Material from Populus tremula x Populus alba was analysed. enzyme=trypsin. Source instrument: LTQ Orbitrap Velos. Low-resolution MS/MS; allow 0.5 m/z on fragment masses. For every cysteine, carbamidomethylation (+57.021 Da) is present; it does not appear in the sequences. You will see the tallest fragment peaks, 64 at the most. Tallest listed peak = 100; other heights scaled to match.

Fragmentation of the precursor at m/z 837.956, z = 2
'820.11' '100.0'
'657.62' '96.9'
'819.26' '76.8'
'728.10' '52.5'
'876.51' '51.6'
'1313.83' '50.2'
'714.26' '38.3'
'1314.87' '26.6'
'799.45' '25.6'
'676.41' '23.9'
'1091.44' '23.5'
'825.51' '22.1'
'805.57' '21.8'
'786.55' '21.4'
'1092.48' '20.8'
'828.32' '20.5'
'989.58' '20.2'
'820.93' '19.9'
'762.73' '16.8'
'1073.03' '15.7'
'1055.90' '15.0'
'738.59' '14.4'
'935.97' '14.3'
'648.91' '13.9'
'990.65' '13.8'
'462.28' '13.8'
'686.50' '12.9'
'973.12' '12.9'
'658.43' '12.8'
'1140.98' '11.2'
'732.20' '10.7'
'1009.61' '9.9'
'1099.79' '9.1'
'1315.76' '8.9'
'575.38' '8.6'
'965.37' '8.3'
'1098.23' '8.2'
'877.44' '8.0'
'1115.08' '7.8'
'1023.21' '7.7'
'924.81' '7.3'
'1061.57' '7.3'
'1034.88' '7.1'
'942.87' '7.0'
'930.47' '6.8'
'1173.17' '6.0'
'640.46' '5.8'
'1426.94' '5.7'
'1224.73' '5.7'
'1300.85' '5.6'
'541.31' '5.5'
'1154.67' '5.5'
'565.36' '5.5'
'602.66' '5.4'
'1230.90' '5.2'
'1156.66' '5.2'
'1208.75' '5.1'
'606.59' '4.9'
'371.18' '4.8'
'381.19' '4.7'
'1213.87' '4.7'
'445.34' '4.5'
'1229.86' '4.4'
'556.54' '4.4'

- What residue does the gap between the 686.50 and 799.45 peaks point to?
  gap=112.95; residue=leucine or isoleucine (L/I); residue mass=113.08

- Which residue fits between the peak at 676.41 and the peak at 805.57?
  Gap of 129.16 observed, consistent with residue mass 129.04 for glutamate (E).

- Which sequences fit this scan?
  TFLPNLIAETLNSNK (99%)

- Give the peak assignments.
  y12^2 = 657.62, y8 = 876.51, y12 = 1313.83, y13^2 = 714.26, y12+i = 1314.87, b7 = 799.45, y6 = 676.41, y7 = 805.57, y9 = 989.58, y9+i = 990.65, y4 = 462.28, b6 = 686.50, y5 = 575.38, y8+i = 877.44, y13 = 1426.94, b11 = 1213.87, y4-NH3 = 445.34

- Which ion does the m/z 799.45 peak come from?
  The signal at m/z 799.45 corresponds to b7, namely the first 7 residues (TFLPNLI), charge 1+.

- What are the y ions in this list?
  y4, y5, y6, y7, y8, y9, y12 and y13.

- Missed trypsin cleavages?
  Count: 0.